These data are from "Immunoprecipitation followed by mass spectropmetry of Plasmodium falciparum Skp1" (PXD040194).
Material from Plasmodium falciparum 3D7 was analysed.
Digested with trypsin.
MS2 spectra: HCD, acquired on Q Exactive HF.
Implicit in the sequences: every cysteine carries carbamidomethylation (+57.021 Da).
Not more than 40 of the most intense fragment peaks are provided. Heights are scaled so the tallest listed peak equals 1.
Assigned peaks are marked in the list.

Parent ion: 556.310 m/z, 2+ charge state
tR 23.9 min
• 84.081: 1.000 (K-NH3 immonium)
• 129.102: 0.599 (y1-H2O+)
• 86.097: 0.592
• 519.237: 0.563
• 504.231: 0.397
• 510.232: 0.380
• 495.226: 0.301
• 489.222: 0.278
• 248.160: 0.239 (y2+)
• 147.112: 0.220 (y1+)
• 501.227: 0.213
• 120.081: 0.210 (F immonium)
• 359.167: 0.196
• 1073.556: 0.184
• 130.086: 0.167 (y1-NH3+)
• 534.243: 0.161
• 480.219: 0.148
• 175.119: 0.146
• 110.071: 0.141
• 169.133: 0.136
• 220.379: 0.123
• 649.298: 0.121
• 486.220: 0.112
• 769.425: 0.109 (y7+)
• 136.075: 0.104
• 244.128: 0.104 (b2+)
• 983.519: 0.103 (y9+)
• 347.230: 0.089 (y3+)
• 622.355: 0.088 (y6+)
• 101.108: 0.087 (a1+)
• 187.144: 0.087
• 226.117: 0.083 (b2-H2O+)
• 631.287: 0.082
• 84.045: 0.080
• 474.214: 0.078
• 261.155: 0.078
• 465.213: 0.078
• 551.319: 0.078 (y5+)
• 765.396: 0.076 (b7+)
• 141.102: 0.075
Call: KDVFAGFVTK
Probability: 99%
Other contenders: n/a
Matched intensity: 40% | Bonds covered: 8 of 9 | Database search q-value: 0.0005 | Precursor neutral mass: 1110.605 Da | Peptide ends: one end was not made by the enzyme | Order not shown by the fragments: G6-F7